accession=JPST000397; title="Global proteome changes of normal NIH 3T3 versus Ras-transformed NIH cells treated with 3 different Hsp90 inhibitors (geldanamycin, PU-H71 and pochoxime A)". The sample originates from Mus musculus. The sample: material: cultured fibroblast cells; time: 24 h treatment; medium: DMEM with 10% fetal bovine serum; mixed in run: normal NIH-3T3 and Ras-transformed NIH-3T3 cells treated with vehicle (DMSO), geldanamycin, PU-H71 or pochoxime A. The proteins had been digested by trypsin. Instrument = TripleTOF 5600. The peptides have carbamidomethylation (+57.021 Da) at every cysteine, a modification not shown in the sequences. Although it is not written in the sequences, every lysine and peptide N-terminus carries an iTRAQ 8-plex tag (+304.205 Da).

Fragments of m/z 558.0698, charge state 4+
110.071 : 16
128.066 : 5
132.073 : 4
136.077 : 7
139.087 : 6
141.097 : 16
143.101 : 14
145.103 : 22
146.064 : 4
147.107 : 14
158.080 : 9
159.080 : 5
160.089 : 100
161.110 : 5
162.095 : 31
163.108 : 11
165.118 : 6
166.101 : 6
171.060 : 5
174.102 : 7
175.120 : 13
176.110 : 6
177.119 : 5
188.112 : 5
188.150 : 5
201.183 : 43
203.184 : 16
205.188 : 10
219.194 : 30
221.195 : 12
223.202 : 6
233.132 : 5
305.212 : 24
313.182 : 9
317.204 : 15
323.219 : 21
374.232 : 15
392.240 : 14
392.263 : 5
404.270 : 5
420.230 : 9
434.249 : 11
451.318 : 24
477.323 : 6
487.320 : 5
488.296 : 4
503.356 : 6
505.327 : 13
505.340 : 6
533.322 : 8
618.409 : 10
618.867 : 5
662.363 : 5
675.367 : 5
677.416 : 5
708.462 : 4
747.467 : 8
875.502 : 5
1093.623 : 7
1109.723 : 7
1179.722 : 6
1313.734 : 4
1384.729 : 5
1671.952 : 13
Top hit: SLIEEDEPEKK
Assignment confidence: strong
PTMs: only the fixed ones | Formula: C77[13C]21H165N22[15N]3O32 | Calculated mass: 2228.2668 Da | Intensity explained: 14% | Cleavages seen: 6 of 10 | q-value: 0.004 | Neutral mass: 2228.250 Da | Order taken from the database: E5-E7, P8-K10
Identified fragments: {"451.318": "y1", "305.212": "intact tag", "392.240": "b1", "505.327": "b2", "618.409": "b3", "747.467": "b4", "1109.723": "y4", "487.320": "b2-H2O"}